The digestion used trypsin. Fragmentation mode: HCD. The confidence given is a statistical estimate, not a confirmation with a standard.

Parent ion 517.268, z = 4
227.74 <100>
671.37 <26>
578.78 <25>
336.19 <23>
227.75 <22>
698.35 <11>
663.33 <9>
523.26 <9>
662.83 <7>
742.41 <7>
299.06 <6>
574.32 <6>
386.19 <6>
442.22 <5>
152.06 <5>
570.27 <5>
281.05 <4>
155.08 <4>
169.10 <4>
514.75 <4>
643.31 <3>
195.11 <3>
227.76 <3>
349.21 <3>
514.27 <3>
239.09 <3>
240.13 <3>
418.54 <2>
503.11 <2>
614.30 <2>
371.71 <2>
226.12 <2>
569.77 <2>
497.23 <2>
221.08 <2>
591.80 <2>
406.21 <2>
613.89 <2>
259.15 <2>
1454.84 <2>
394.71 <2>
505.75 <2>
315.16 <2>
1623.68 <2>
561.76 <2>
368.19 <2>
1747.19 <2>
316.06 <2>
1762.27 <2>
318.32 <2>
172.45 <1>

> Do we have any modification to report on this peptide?
No, none.

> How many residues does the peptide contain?
Length: 20 residues.

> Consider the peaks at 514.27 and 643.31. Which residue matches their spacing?
Gap: 129.04 | Match: glutamate (E) | Residue mass: 129.04

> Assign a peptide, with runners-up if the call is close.
KDAQAEKQEQPAAPGPATTK, probability 0.99

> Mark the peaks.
[(155.08, "int. PG"), (169.10, "int. PA"), (226.12, "b2-H2O"), (240.13, "int. PAA"), (259.15, "y5²⁺"), (315.16, "b3"), (336.19, "y7²⁺"), (349.21, "y3"), (368.19, "int. QPAA"), (371.71, "y8²⁺"), (386.19, "b10³⁺"), (418.54, "b11³⁺"), (442.22, "b12³⁺"), (497.23, "b5-NH3"), (505.75, "b9-H2O²⁺"), (514.27, "b5"), (514.75, "b9²⁺"), (569.77, "b10-H2O²⁺"), (570.27, "b10-NH3²⁺"), (574.32, "y6"), (578.78, "b10²⁺"), (643.31, "b6"), (662.83, "b12²⁺"), (663.33, "b12²⁺ isotope"), (671.37, "y7"), (698.35, "b13²⁺"), (742.41, "y8")]

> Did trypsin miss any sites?
Yes; the enzyme missed 2, after K1 and K7.

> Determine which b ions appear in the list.
b3, b5, b6, b9, b10, b11, b12 and b13.